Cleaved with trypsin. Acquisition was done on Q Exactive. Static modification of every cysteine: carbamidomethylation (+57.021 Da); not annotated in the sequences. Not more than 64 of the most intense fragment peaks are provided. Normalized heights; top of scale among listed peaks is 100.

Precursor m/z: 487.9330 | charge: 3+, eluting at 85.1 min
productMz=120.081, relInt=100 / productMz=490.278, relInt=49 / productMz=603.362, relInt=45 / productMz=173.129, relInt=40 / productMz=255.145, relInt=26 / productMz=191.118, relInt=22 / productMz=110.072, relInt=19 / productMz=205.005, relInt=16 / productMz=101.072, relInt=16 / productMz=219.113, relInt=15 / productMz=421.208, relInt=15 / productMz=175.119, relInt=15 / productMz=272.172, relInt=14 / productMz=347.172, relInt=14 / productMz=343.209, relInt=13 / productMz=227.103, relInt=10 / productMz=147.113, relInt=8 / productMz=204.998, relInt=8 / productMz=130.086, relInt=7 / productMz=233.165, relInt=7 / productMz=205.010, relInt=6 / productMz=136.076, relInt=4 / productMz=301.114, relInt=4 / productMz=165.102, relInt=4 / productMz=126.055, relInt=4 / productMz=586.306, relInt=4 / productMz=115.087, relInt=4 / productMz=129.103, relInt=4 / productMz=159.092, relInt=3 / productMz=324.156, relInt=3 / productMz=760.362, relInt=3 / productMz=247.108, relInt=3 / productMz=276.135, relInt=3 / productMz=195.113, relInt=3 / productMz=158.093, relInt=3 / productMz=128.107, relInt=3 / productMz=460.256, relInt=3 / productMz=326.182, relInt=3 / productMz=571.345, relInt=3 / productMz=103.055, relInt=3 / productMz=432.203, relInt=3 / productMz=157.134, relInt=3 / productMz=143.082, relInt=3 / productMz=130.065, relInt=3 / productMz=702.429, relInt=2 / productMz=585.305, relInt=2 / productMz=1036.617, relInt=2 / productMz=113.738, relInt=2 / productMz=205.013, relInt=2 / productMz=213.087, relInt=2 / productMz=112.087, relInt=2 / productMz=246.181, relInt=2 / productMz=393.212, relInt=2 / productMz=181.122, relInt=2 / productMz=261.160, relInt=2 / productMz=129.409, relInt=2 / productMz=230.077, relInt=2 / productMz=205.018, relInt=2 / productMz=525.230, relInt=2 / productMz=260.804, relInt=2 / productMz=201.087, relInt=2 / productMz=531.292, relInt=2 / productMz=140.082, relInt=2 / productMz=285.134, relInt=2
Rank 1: AFQIANDVLFAPR [0.99]
Modified residues: none | Formula: C68H104N18O18 | Monoisotopic mass: 1460.7776 Da | Precursor error: -0.3 ppm | Explained intensity: 63% | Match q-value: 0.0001
Peak identities:
* 175.119 = y1 +R
* 272.172 = y2 +P
* 343.209 = y3 +A
* 490.278 = y4 +F
* 603.362 = y5 +L
* 702.429 = y6 +V
* 219.113 = b2 +AF
* 347.172 = b3 +Q
* 460.256 = b4 +I
* 531.292 = b5 +A
* 760.362 = b7 +ND
* 158.093 = y1-NH3
* 255.145 = y2-NH3
* 326.182 = y3-NH3
* 191.118 = a2
* 230.077 = internal ND
* 233.165 = internal LF-CO
* 261.160 = internal LF
* 276.135 = internal FQ
* 301.114 = internal AND
* 101.072 = imm Q
* 112.087 = imm R-NH3
* 120.081 = imm F